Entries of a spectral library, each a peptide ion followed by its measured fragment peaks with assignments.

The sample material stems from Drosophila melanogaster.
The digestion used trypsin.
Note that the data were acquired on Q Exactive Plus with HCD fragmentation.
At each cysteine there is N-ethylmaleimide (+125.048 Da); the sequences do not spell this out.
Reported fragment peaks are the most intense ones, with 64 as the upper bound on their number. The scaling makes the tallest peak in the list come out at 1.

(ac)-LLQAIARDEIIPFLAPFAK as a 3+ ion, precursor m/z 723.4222
[
ion at 195.185, 0.026
ion at 213.196, 0.020
ion at 217.134, 0.189 (int PF-CO)
ion at 218.150, 0.073 (y2+)
ion at 223.181, 0.051
ion at 223.721, 0.020
ion at 241.191, 0.236 (a2+)
ion at 245.129, 0.158 (int PF)
ion at 251.176, 0.073 (b2-H2O+)
ion at 269.186, 0.099 (b2+)
ion at 316.166, 0.086 (int APF)
ion at 358.212, 0.082 (int IPF)
ion at 397.245, 0.094 (b3+)
ion at 401.255, 0.018
ion at 429.250, 0.063 (int PFLA)
ion at 444.261, 0.022 (y4-H2O+)
ion at 445.760, 0.466 (y8++)
ion at 449.243, 0.029
ion at 457.193, 0.019
ion at 462.271, 0.550 (y4+)
ion at 468.282, 0.053 (b4+)
ion at 472.216, 0.030 (int ARDE)
ion at 502.303, 0.030 (y9++)
ion at 512.792, 0.022
ion at 526.791, 0.143 (b9++)
ion at 533.308, 0.171 (y5+)
ion at 585.300, 0.038
ion at 628.349, 0.019
ion at 646.393, 0.231 (y6+)
ion at 656.336, 0.048
ion at 673.372, 0.025 (int PFLAPF)
ion at 698.385, 0.021
ion at 716.412, 0.020
ion at 744.407, 0.051
ion at 756.402, 0.019
ion at 758.931, 0.021 (y13++)
ion at 763.375, 0.021
ion at 769.422, 0.030
ion at 784.395, 0.083
ion at 793.461, 0.150 (y7+)
ion at 811.467, 0.022
ion at 845.418, 0.018
ion at 850.990, 0.058 (y15++)
ion at 882.506, 0.034
ion at 886.509, 0.159 (y16++)
ion at 890.513, 1.000 (y8+)
ion at 897.480, 0.062
ion at 923.530, 0.021 (b8+)
ion at 942.027, 0.049 (y17-NH3++)
ion at 950.539, 0.263 (y17++)
ion at 959.471, 0.021
ion at 1003.602, 0.039 (y9+)
ion at 1007.082, 0.042 (y18++)
ion at 1010.562, 0.071
ion at 1024.578, 0.028 (a9+)
ion at 1052.573, 0.450 (b9+)
ion at 1137.662, 0.034 (a10+)
ion at 1147.644, 0.019 (b10-H2O+)
ion at 1165.658, 0.603 (b10+)
ion at 1239.707, 0.021
ion at 1250.749, 0.120 (a11+)
ion at 1278.742, 0.391 (b11+)
ion at 1310.748, 0.028
ion at 1438.798, 0.044
]
Confidence: very likely

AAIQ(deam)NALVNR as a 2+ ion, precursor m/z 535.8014
[
ion at 84.045, 0.052
ion at 84.081, 0.123
ion at 86.097, 1.000 (imm L/I)
ion at 87.056, 0.037 (imm N)
ion at 101.071, 0.029
ion at 102.055, 0.048
ion at 110.072, 0.116
ion at 112.087, 0.019 (imm R-NH3)
ion at 115.087, 0.098 (a2+)
ion at 120.081, 0.071
ion at 129.102, 0.170
ion at 130.086, 0.044
ion at 136.076, 0.043
ion at 141.066, 0.018
ion at 143.082, 0.124 (b2+)
ion at 143.118, 0.055
ion at 147.113, 0.099
ion at 157.134, 0.060 (int AI-CO)
ion at 167.056, 0.094
ion at 171.113, 0.058
ion at 173.129, 0.019
ion at 175.119, 0.092 (y1+)
ion at 185.129, 0.031 (int AI)
ion at 197.129, 0.018
ion at 201.123, 0.025
ion at 211.144, 0.053
ion at 215.139, 0.077 (int IQ(deam)-CO)
ion at 223.064, 0.023
ion at 239.095, 0.067
ion at 242.150, 0.017
ion at 243.134, 0.117 (int IQ(deam))
ion at 244.166, 0.057
ion at 246.182, 0.022
ion at 253.627, 0.018
ion at 256.166, 0.110 (b3+)
ion at 272.136, 0.030 (y2-NH3+)
ion at 281.051, 0.017
ion at 289.162, 0.078 (y2+)
ion at 299.062, 0.512
ion at 315.203, 0.024
ion at 344.976, 0.022
ion at 357.178, 0.019 (int IQ(deam)N)
ion at 357.214, 0.018
ion at 359.029, 0.059
ion at 388.230, 0.118 (y3+)
ion at 415.037, 0.158
ion at 428.214, 0.019 (int AIQ(deam)N)
ion at 456.252, 0.021 (y8-NH3++)
ion at 464.764, 0.023 (y8++)
ion at 501.314, 0.149 (y4+)
ion at 503.108, 0.051
ion at 527.812, 0.109
ion at 553.262, 0.019 (b6-NH3+)
ion at 570.289, 0.018 (b6+)
ion at 572.352, 0.128 (y5+)
ion at 630.284, 0.020
ion at 644.337, 0.018
ion at 686.395, 0.315 (y6+)
ion at 756.405, 0.022
ion at 797.427, 0.032
ion at 798.411, 0.033 (y7-NH3+)
ion at 814.543, 0.018
ion at 815.437, 0.366 (y7+)
ion at 928.521, 0.082 (y8+)
]
Confidence: near certain